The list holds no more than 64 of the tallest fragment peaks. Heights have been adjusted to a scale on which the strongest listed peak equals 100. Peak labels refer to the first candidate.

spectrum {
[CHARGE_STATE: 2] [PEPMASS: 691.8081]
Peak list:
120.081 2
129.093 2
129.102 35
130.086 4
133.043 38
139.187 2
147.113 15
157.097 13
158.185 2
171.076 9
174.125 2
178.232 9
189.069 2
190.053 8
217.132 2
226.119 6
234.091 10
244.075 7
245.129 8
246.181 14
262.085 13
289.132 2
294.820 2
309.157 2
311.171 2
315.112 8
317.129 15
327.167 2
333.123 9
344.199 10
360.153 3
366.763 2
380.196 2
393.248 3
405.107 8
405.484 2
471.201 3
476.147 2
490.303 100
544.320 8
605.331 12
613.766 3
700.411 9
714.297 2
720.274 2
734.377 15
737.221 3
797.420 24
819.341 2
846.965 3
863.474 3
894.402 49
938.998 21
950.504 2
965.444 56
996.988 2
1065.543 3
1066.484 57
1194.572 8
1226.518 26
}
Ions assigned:
mz,ion
147.11,y1 +K
246.18,y2 +V
393.25,y3 +F
490.30,y4 +P
605.33,y5 +D
734.38,y6 +E
894.40,y7 +C(cam)
965.44,y8 +A
1066.48,y9 +T
1226.52,y10 +C(cam)
613.77,y10²⁺
157.10,b2 +GV
317.13,b3 +C(cam)
130.09,y1-NH3
471.20,b5-H2O
129.10,a2
289.13,a3
217.13,internal PF-CO
234.09,internal C(cam)T-CO
244.08,internal C(cam)T-H2O
245.13,internal PF
262.09,internal C(cam)T
315.11,internal C(cam)TA-H2O
333.12,internal C(cam)TA
344.20,internal PFV
360.15,internal DPF
405.11,internal C(cam)ED
476.15,internal AC(cam)ED
120.08,immonium F
133.04,immonium C(cam)
Suggested sequence: GVC(cam)TAC(cam)EDPFVK
Estimated probability: 99%
Next best: none found
Calculated mass: 1381.6006 Da
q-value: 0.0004
Taxon: Trichoplusia ni
Order taken from the database: G1-V2

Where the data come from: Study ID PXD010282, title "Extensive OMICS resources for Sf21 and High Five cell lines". Species listed for the study: Spodoptera frugiperda and Trichoplusia ni. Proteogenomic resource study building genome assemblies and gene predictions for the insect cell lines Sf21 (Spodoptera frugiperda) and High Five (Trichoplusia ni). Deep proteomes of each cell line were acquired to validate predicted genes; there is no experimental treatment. Conditions of this sample: strain: High Five; material: cells; extract: tryptic peptides, high pH reversed-phase prefractionated; method: MaxQuant Andromeda peak list, HCD FTMS. The peptides come from proteins digested with trypsin. Fragment peaks have been charge-reduced to 1+ wherever their charge could be determined.